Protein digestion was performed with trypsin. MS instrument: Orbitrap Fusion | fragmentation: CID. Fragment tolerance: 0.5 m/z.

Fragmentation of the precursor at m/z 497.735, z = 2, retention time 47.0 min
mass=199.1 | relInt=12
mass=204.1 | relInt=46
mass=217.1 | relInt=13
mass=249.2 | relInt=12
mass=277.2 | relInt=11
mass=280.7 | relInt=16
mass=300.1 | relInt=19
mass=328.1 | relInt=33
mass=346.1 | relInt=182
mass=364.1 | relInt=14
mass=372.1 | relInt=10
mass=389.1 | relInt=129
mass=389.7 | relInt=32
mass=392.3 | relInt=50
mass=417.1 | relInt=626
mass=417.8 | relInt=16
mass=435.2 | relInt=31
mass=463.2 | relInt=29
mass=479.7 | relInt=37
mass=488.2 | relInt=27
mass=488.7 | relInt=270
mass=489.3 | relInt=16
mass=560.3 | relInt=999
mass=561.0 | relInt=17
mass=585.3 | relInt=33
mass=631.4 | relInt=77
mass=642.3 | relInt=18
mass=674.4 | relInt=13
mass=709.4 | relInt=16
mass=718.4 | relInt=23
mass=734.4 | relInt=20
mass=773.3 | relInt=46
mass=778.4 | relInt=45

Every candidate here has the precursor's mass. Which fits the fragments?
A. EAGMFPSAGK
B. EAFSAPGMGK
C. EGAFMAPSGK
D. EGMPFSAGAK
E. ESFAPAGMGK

E: ESFAPAGMGK.

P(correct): 99%
Peak labels:
y2 204.1
b3-H2O 346.1
y8²⁺ 389.7
y4 392.3
b4-H2O 417.1
b4 435.2
y5 463.2
prec-H2O²⁺ 488.7
y6 560.3
b6-H2O 585.3
y7 631.4
b8-H2O 773.3
y8 778.4